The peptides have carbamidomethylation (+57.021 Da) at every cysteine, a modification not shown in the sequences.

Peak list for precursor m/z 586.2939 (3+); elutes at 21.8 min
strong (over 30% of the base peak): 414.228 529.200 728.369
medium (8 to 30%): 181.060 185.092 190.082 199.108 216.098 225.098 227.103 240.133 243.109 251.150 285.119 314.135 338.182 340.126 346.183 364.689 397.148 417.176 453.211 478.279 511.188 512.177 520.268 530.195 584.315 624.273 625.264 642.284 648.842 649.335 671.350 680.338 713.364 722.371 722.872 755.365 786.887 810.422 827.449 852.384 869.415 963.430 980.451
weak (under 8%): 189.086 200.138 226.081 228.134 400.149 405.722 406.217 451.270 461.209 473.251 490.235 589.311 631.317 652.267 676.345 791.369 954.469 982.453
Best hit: [Delta:H(2)C(2)]-SAEFEKPDPTRNPSR (confidence 0.80)
Interpreted peaks:
185.092 b_2
314.135 b_3
414.228 y_7^2+
473.251 y_4
520.268 y_9^2+
584.315 y_10^2+
648.842 y_11^2+
713.364 y_6-NH3
722.371 y_12^2+
722.872 y_12^2+ 13C
786.887 y_13^2+
810.422 y_7-NH3
827.449 y_7

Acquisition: Protease used: trypsin. Note that the data were acquired on Q Exactive with HCD fragmentation.